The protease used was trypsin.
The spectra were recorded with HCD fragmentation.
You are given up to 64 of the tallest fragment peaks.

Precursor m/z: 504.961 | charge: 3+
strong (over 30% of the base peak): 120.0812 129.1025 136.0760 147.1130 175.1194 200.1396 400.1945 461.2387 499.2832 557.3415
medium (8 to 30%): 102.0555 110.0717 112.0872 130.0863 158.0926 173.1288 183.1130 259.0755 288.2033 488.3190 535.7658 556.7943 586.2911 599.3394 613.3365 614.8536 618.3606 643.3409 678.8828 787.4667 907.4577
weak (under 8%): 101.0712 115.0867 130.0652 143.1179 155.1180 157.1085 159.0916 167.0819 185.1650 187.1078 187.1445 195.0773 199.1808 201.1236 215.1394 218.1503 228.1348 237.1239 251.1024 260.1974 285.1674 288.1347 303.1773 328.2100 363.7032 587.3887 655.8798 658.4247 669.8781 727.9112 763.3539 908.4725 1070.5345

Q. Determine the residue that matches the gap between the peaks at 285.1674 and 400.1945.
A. The spacing comes out at 115.0271. That corresponds to asparagine (N) with deamidation, residue mass 115.0269.

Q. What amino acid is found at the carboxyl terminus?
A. Arginine, symbol R.

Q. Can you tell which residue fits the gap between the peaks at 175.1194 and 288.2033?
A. The spacing of 113.0839 matches leucine or isoleucine (L/I), whose residue mass is 113.0841.

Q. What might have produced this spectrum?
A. RQN[Deamidated]GIREAVSLLR
Conf.: 0.99

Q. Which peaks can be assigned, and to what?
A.
101.07 imm. Q
102.06 imm. E
112.09 imm. R-NH3
157.11 y1-H2O
158.09 y1-NH3
173.13 SL-CO internal
175.12 y1
183.11 SL-H2O internal
187.11 VS internal
201.12 SL internal
285.17 b2
288.20 y2
363.70 b6^2
400.19 b3
488.32 y4
499.28 prec-NH3^3
556.79 b10^2
557.34 y10^2
587.39 y5
613.34 b11^2
614.85 y11^2
658.42 y6
669.88 b12^2
678.88 y12^2
787.47 y7
908.47 b8-H2O

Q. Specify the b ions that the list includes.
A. b2, b3, b6, b10, b11 and b12.